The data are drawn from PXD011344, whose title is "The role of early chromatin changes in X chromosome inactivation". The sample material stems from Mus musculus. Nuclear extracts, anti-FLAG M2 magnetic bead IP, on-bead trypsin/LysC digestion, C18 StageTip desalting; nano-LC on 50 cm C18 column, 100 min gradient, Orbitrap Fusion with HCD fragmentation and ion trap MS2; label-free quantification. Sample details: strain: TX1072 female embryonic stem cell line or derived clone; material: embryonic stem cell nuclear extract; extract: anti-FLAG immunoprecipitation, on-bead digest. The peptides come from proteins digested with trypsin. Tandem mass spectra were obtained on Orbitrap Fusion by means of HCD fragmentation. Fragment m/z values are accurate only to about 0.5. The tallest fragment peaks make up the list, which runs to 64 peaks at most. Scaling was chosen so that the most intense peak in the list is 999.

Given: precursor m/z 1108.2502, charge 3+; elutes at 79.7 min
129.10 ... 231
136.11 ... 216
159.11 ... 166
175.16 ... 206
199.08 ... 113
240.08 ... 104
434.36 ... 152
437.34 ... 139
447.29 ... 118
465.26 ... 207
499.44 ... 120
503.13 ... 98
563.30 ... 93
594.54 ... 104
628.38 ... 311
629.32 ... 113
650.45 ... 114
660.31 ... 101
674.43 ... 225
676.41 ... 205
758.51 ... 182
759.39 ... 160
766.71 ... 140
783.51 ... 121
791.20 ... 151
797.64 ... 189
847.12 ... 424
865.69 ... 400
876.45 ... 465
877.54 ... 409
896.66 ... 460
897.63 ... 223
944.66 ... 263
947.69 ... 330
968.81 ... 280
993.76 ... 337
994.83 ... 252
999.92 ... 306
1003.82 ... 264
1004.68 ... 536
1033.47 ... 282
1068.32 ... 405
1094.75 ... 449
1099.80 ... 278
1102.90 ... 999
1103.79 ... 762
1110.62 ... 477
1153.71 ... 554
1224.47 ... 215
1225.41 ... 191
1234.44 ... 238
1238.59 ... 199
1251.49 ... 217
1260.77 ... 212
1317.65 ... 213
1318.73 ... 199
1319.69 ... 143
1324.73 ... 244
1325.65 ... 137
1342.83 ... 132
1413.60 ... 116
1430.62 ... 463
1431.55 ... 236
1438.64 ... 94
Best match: KQLEETQHDKDQLVVTIEALKAELEQMR
Confidence: near certain
Mods: none | Formula: C142H240N40O49S | Error: +1.5 ppm | Bonds covered: 15 of 27 | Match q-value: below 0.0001 | From protein: Liprin-alpha 1 (Ppfia1, B8QI33) | Location: 512-539 | Measured neutral mass: 3321.729 Da | Order taken from the database: K1-Q2, L3-E4, T6-L13, A19-L20, A22-E23, Q26-M27
Assignments: 175.16 is y_1; 434.36 is y_3; 563.30 is y_4; 676.41 is y_5; 876.45 is y_7; 1004.68 is y_8; 503.13 is y_8(2+); 1317.65 is y_11; 1430.62 is y_12; 766.71 is y_13(2+); 865.69 is y_15(2+); 129.10 is b_2(2+); 499.44 is b_4; 628.38 is b_5; 797.64 is b_13(2+); 847.12 is b_14(2+); 896.66 is b_15(2+); 1003.82 is b_17(2+); 1068.32 is b_18(2+); 1224.47 is b_21(2+); 1094.75 is b_19-H2O(2+); 629.32 is b_5 13C; 1318.73 is y_11 13C; 1431.55 is y_12 13C